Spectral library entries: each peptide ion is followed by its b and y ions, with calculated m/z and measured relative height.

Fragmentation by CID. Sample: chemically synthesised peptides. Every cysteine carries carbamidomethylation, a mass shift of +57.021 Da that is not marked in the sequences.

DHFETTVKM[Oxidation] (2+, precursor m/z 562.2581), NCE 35
166.053 12 y1
253.093 79 b2
265.106 1 b4 2+
294.148 28 y2
298.160 1 y5 2+
366.153 1 b6 2+
393.217 9 y3
400.162 39 b3
415.688 1 b7 2+
436.215 1 y7 2+
479.735 5 b8 2+
494.264 13 y4
504.745 61 y8 2+
529.204 28 b4
595.312 28 y5
630.252 7 b5
724.355 47 y6
731.299 9 b6
830.368 32 b7
871.423 100 y7
958.463 27 b8
1008.482 1 y8

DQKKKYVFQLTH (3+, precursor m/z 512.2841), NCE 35
156.077 23 y1
186.598 1 b3 2+
244.093 12 b2
249.637 1 y4 2+
257.124 16 y2
314.692 12 b5 2+
323.171 4 y5 2+
370.208 18 y3
372.188 3 b3
396.224 12 b6 2+
445.758 58 b7 2+
454.237 5 y7 2+
498.267 24 y4
500.283 26 b4
518.285 7 y8 2+
519.293 10 b8 2+
582.332 39 y9 2+
583.322 16 b9 2+
628.378 10 b5
639.864 20 b10 2+
645.336 67 y5
646.380 100 y10 2+
690.388 99 b11 2+
710.409 2 y11 2+
744.404 15 y6
791.441 3 b6
890.509 5 b7
907.467 11 y7
1035.562 3 y8
1037.578 2 b8
1163.657 1 y9
1165.636 1 b9
1278.720 1 b10
1291.752 1 y10

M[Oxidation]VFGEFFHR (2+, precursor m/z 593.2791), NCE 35
175.119 4 y1
247.111 22 b2
312.178 13 y2
368.182 1 y5 2+
394.180 22 b3
396.693 2 y6 2+
451.201 2 b4
459.246 14 y3
470.227 27 y7 2+
506.223 1 b8 2+
519.761 4 y8 2+
580.244 8 b5
606.315 23 y4
727.312 5 b6
735.357 7 y5
792.379 55 y6
874.380 6 b7
939.447 100 y7
1011.439 13 b8
1038.516 2 y8

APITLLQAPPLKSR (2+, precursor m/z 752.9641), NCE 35
262.151 2 y2
282.181 1 b3
383.229 3 b4
390.246 2 y3
448.769 1 y8 2+
496.313 6 b5
503.330 1 y4
505.311 1 y9 2+
561.853 1 y10 2+
600.383 4 y5
609.397 10 b6
612.377 11 y11 2+
622.392 1 b12 2+
668.919 3 y12 2+
697.436 100 y6
717.446 4 y13 2+
737.456 13 b7
768.473 40 y7
808.493 19 b8
896.531 38 y8
905.545 1 b9
1002.598 1 b10
1009.615 27 y9
1115.682 1 b11
1122.699 5 y10
1223.747 4 y11
1243.777 1 b12
1330.809 1 b13
1336.831 1 y12

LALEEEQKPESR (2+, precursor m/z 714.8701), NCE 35
262.151 29 y2
298.213 3 b3
372.704 4 y6 2+
391.194 2 y3
427.255 4 b4
437.225 1 y7 2+
471.251 4 b8 2+
488.246 100 y4
501.746 6 y8 2+
556.298 6 b5
566.267 11 y9 2+
584.298 1 b10 2+
616.341 27 y5
622.810 44 y10 2+
627.814 1 b11 2+
658.328 14 y11 2+
685.340 9 b6
744.400 27 y6
813.399 17 b7
873.442 22 y7
941.494 14 b8
1002.485 28 y8
1038.547 1 b9
1131.528 12 y9
1167.589 17 b10
1244.612 4 y10
1254.621 2 b11
1315.649 1 y11

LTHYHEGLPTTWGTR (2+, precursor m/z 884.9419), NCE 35
276.167 7 y2
333.188 2 y3
352.198 10 b3
466.253 2 y8 2+
476.238 7 b8 2+
515.261 30 b4
519.267 10 y4
559.285 13 y10 2+
627.815 7 y11 2+
652.320 31 b5
709.347 14 y12 2+
721.363 56 y6
747.362 39 b13 2+
777.876 63 y13 2+
781.363 25 b6
818.416 100 y7
838.384 21 b7
931.500 11 y8
951.468 56 b8
988.521 81 y9
1048.521 22 b9
1117.564 37 y10
1149.569 11 b10
1250.616 8 b11
1254.623 66 y11
1417.686 30 y12
1436.696 6 b12
1493.717 11 b13
1554.745 5 y13
1594.765 14 b14

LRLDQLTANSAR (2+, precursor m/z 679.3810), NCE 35
246.156 1 y2
270.192 7 b2
310.162 1 y6 2+
333.188 3 y3
370.227 1 b6 2+
383.277 3 b3
447.231 5 y4
456.269 1 b8 2+
488.246 1 y9 2+
498.303 89 b4
513.291 1 b9 2+
518.268 7 y5
544.788 1 y10 2+
556.807 1 b10 2+
592.325 1 b11 2+
619.316 17 y6
622.839 4 y11 2+
626.362 6 b5
732.400 12 y7
739.446 7 b6
840.494 6 b7
860.458 100 y8
911.531 8 b8
975.485 14 y9
1025.574 8 b9
1088.569 22 y10
1112.606 4 b10
1183.643 14 b11
1244.671 1 y11

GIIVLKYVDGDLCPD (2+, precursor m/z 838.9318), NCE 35
284.197 3 b3
383.265 4 b4
391.128 22 y3
394.257 1 b7 2+
443.792 1 b8 2+
496.349 11 b5
501.305 1 b9 2+
504.212 5 y4
587.329 3 b11 2+
591.261 5 y10 2+
619.239 5 y5
624.444 4 b6
676.261 30 y6
697.337 7 y12 2+
723.887 17 b13 2+
772.413 57 b14 2+
787.508 21 b7
791.288 38 y7
810.421 87 y14 2+
886.576 36 b8
890.356 8 y8
1001.603 58 b9
1053.419 13 y9
1058.625 6 b10
1173.651 21 b11
1181.514 7 y10
1286.735 30 b12
1294.598 6 y11
1393.667 2 y12
1446.766 100 b13

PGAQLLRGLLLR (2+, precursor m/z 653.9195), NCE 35
226.119 10 b3
288.203 10 y2
354.177 19 b4
364.250 1 y6 2+
368.727 4 b7 2+
397.238 7 b8 2+
401.287 9 y3
420.793 5 y7 2+
453.780 16 b9 2+
467.261 14 b5
477.335 8 y8 2+
510.322 30 b10 2+
514.371 8 y4
541.364 10 y9 2+
566.864 13 b11 2+
571.393 59 y5
580.345 12 b6
605.393 19 y11 2+
727.494 4 y6
736.446 28 b7
793.468 7 b8
840.578 5 y7
906.552 29 b9
953.662 2 y8
1019.636 44 b10
1081.720 2 y9
1132.720 100 b11
1152.758 1 y10
1209.779 2 y11

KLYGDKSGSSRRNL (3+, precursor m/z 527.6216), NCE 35
203.128 1 b3 2+
242.186 2 b2
246.145 1 y2
279.677 1 y4 2+
289.153 1 b5 2+
323.193 1 y5 2+
353.200 1 b6 2+
366.709 1 y6 2+
395.220 1 y7 2+
396.716 1 b7 2+
402.246 1 y3
405.250 1 b3
425.227 1 b8 2+
438.736 2 y8 2+
462.271 2 b4
468.743 1 b9 2+
502.783 37 y9 2+
512.259 1 b10 2+
560.297 6 y10 2+
577.298 7 b5
588.808 15 y11 2+
645.379 1 y5
668.360 1 b12 2+
670.339 100 y12 2+
705.393 1 b6
725.381 1 b13 2+
726.881 71 y13 2+
732.411 8 y6
789.433 1 y7
792.425 1 b7
849.446 1 b8
876.465 1 y8
936.479 1 b9
1004.560 1 y9
1023.511 1 b10
1119.587 1 y10
1176.608 1 y11

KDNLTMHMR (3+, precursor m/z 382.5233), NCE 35
175.119 5 y1
179.590 1 b3 2+
222.113 27 y3 2+
244.129 3 b2
286.656 3 b5 2+
287.633 10 y4 2+
306.159 25 y2
338.157 7 y5 2+
352.176 1 b6 2+
358.172 3 b3
394.699 5 y6 2+
420.705 6 b7 2+
443.218 50 y3
451.720 26 y7 2+
471.256 7 b4
486.225 4 b8 2+
509.234 100 y8 2+
572.304 7 b5
574.259 23 y4
675.307 10 y5
703.344 4 b6
788.391 1 y6
840.403 1 b7